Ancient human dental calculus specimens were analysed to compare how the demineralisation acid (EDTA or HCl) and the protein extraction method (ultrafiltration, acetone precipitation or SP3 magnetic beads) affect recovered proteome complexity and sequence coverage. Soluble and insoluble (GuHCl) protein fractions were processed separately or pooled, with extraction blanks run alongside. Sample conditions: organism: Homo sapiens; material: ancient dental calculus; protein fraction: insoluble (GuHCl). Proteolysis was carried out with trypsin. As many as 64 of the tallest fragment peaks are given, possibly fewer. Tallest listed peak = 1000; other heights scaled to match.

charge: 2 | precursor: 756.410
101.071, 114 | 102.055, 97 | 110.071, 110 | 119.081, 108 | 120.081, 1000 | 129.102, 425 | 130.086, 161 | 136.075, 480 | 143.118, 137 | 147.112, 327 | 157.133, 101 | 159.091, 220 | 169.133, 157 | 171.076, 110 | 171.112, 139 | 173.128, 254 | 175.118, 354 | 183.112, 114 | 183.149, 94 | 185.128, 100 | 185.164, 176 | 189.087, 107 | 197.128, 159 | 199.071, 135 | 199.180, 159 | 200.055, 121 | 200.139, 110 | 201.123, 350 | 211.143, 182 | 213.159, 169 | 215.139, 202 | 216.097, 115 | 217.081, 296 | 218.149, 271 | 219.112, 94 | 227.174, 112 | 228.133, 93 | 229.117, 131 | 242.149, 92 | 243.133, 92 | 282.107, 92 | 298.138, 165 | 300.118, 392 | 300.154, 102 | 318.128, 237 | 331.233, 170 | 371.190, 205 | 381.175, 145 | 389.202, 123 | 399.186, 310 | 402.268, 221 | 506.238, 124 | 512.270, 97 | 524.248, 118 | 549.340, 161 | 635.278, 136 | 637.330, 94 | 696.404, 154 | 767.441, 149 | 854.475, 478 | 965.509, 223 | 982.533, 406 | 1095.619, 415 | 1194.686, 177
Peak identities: Imm-Q 101.07 | Imm-F 120.08 | y1-H2O 129.10 | y1-NH3 130.09 | y1 147.11 | internal AL-CO 157.13 | internal AL 185.13 | internal VL-CO 185.16 | a2 189.09 | b2-H2O 199.07 | b2-NH3 200.06 | y2-H2O 200.14 | y2-NH3 201.12 | internal VL 213.16 | internal QS 216.10 | b2 217.08 | y2 218.15 | internal AF 219.11 | internal LQ 242.15 | b3-H2O 300.12 | b3 318.13 | y3 331.23 | b4-H2O 399.19 | y4 402.27 | b5-H2O 512.27 | y5 549.34 | y6 696.40 | y7 767.44 | y8 854.48 | y9-NH3 965.51 | y9 982.53 | y10 1095.62 | y11 1194.69
Shortlist: {"TN[Deamidated]TVLQSAFFALAK": "fairly high"}
Molecular formula: C70H110N16O21
Intensity explained: 62%
Backbone bonds with an ion: 12 of 13
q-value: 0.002
Neutral mass: 1510.805 Da
Residues whose order the peaks leave open: T1-N2